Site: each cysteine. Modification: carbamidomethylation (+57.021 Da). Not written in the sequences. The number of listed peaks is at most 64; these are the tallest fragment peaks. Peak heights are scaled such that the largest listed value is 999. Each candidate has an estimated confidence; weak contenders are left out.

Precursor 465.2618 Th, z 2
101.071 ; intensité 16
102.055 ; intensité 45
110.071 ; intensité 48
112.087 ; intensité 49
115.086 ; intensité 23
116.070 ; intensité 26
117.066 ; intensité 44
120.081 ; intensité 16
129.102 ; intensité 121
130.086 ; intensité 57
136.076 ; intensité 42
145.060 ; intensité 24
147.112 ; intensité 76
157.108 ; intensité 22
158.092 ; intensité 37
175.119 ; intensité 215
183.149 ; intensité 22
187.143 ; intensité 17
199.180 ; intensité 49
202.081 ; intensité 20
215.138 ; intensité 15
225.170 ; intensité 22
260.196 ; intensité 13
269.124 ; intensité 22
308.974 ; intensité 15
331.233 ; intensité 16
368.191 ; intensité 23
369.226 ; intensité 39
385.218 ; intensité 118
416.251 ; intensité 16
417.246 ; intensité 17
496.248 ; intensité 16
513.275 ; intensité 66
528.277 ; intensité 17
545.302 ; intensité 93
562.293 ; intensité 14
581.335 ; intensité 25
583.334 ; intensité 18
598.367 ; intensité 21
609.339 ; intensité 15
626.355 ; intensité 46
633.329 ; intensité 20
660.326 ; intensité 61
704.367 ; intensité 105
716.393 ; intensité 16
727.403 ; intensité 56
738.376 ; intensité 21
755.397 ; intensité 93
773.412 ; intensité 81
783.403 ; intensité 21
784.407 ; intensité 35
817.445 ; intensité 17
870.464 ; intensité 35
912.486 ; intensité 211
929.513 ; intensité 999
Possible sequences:
1. RLDQLER (firm, 99%)
Molecular formula: C38H68N14O13 | Theoretical neutral mass: 928.5090 Da | Mass error: +0.0 ppm | Intensity explained: 63% | Backbone bonds with an ion: 6 of 6 | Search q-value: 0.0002 | Residues the ladder does not order: none
Fragment ions: immonium Q (101.071) | immonium E (102.055) | immonium R-NH3 (112.087) | y1-H2O (157.108) | y1-NH3 (158.092) | y1 (175.119) | b3-NH3 (368.191) | b3 (385.218) | y3 (417.246) | b4-NH3 (496.248) | b4 (513.275) | y4-NH3 (528.277) | y4 (545.302) | a5 (598.367) | b5-NH3 (609.339) | b5 (626.355) | y5 (660.326) | a6 (727.403) | b6-NH3 (738.376) | b6 (755.397) | y6 (773.412) | prec (929.513)

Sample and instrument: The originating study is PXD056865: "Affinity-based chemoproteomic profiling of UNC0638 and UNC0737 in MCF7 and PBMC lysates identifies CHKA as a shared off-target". Organism of origin: Homo sapiens. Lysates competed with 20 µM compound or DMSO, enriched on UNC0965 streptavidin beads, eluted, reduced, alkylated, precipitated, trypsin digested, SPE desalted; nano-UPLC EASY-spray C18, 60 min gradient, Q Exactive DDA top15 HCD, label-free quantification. Experimental condition: strain: peripheral blood mononuclear cells; material: whole cell lysate; extract: affinity pull-down on immobilised UNC0965 (biotinylated UNC0638). Protease used: trypsin. The measurements were made on Q Exactive. Fragment m/z values are singly charged equivalents where a charge could be assigned, and as recorded otherwise.